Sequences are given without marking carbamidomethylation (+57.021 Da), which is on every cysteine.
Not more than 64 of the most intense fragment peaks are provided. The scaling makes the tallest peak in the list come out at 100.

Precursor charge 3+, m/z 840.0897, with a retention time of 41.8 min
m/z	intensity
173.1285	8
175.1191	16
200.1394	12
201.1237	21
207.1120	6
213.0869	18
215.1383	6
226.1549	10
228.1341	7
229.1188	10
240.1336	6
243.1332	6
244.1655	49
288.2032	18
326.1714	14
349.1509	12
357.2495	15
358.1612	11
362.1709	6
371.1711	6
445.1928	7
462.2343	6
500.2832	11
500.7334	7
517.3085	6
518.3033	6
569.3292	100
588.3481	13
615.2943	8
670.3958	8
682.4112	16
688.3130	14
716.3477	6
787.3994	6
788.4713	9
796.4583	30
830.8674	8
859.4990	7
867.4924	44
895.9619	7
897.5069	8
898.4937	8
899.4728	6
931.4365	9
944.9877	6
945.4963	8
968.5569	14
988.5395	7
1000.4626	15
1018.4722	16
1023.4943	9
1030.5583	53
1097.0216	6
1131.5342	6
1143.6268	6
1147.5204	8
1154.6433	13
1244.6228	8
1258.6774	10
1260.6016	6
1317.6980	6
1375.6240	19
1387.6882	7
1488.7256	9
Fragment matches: internal NI-CO (200.1394), a2 (201.1237), internal PD (213.0869), internal IE-CO (215.1383), y2-H2O (226.1549), internal NI (228.1341), b2 (229.1188), internal IE (243.1332), y2 (244.1655), internal IPD (326.1714), internal YAN (349.1509), y3 (357.2495), internal IED (358.1612), internal SIED (445.1928), internal IYAN (462.2343), b10-H2O 2+ (500.7334), y5 (569.3292), b5 (615.2943), y6 (682.4112), b13 2+ (688.3130), b6 (716.3477), y7 (796.4583), y8 (867.4924), b9 (931.4365), b10-H2O (1000.4626), b10 (1018.4722), y9 (1030.5583), b11 (1131.5342), y10 (1143.6268), y11 (1258.6774), b12 (1260.6016), b13 (1375.6240), y12 (1387.6882), b14 (1488.7256)
Top candidate: VEKEETSGASIEDIYANIPDLPK
Est. probability: 99%
Elemental formula: C110H176N26O41
Theoretical neutral mass: 2517.2486 Da
Precursor mass error: -0.5 ppm
Intensity explained: 70%
Order not shown by the fragments: V1-E2, K3-E5, S7-A9, P19-D20, P22-K23

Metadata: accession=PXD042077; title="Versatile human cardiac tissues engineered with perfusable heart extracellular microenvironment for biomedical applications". Organism of origin: Sus scrofa domesticus. Recorded for this sample: material: decellularized heart extracellular matrix hydrogel. The protein sample was treated with trypsin for digestion. These are HCD spectra acquired on Q Exactive HF.